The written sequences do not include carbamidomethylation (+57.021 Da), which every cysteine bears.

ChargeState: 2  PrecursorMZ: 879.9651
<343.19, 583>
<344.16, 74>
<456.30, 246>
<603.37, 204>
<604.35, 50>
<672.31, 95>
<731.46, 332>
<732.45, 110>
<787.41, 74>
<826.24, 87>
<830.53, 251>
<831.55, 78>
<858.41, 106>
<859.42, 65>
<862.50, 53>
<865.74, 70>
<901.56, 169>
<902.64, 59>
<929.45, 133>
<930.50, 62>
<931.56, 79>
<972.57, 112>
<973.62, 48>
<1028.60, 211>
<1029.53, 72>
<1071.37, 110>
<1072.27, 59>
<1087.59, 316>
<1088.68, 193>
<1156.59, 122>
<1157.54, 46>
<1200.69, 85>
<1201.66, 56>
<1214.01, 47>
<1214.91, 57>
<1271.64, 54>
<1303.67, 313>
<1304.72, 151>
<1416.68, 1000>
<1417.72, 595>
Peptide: VMAADAIDAAVQFIPAR, probability 99%
Elemental formula: C78H127N21O23S
Calculated monoisotopic mass: 1757.9134 Da
Matched intensity: 90%
Bond coverage: 10 of 16
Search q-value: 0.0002
Source protein: Glycerol-3-phosphate dehydrogenase 2 (glpD2, P9WN79)
Protein positions: 393-409
Stretches of unproven order: V1-D5, P15-R17
Interpreted peaks:
<343.19, 583> (y3)
<344.16, 74> (n/a)
<456.30, 246> (y4)
<603.37, 204> (y5)
<604.35, 50> (y5 isotope)
<672.31, 95> (b7)
<731.46, 332> (y6)
<732.45, 110> (y6 isotope)
<787.41, 74> (b8)
<826.24, 87> (n/a)
<830.53, 251> (y7)
<831.55, 78> (y7 isotope)
<858.41, 106> (b9)
<859.42, 65> (b9 isotope)
<862.50, 53> (n/a)
<865.74, 70> (n/a)
<901.56, 169> (y8)
<902.64, 59> (y8 isotope)
<929.45, 133> (b10)
<930.50, 62> (b10 isotope)
<931.56, 79> (n/a)
<972.57, 112> (y9)
<973.62, 48> (y9 isotope)
<1028.60, 211> (b11)
<1029.53, 72> (b11 isotope)
<1071.37, 110> (n/a)
<1072.27, 59> (n/a)
<1087.59, 316> (y10)
<1088.68, 193> (y10 isotope)
<1156.59, 122> (b12)
<1157.54, 46> (b12 isotope)
<1200.69, 85> (y11)
<1201.66, 56> (y11 isotope)
<1214.01, 47> (n/a)
<1214.91, 57> (n/a)
<1271.64, 54> (y12)
<1303.67, 313> (b13)
<1304.72, 151> (b13 isotope)
<1416.68, 1000> (b14)
<1417.72, 595> (b14 isotope)

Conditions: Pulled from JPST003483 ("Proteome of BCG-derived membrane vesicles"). The sample analysed here came from Mycobacterium tuberculosis variant bovis BCG. Conditions of this sample: strain: BCG; material: membrane vesicles; extract: SDS-PAGE in-gel tryptic digest. Digested with trypsin. Instrument used: LTQ Orbitrap Velos Pro. Fragment m/z values are accurate only to about 0.5.